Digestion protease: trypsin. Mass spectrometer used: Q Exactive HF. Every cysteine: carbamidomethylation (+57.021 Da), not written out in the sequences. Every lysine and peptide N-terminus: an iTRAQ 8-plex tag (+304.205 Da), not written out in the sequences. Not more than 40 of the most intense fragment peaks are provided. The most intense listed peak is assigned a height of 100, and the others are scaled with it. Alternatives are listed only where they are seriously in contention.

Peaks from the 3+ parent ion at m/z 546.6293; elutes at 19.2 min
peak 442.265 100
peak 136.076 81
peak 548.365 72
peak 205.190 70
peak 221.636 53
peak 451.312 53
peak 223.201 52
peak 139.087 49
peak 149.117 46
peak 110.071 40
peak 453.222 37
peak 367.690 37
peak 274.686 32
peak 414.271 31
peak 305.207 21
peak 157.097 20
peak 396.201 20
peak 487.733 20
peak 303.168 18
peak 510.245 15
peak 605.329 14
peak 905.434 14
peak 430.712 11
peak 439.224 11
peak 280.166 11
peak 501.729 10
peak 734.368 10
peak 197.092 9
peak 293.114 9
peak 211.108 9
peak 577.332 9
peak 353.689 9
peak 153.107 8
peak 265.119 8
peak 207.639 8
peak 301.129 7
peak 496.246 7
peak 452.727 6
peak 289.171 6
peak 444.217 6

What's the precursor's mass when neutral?
Using (m/z − 1.00728) × 3, the mass is 1636.866 Da.

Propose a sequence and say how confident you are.
HYEGNNAPK, probability 99%

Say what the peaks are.
y1 at 451.312 | y2 at 548.365 | y2²⁺ at 274.686 | b1 at 442.265 | b1²⁺ at 221.636 | b2 at 605.329 | b2²⁺ at 303.168 | b3 at 734.368 | b3²⁺ at 367.690 | b4²⁺ at 396.201 | b5 at 905.434 | b5²⁺ at 453.222 | b6²⁺ at 510.245 | b5-H2O²⁺ at 444.217 | b6-NH3²⁺ at 501.729 | a1 at 414.271 | a2 at 577.332 | H immonium at 110.071 | Y immonium at 136.076 | whole tag at 305.207

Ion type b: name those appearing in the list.
b1, b2, b3, b4, b5 and b6.

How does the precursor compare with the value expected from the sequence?
Calculated m/z: 546.6334; error: -7.4 ppm.

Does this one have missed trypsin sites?
There are none.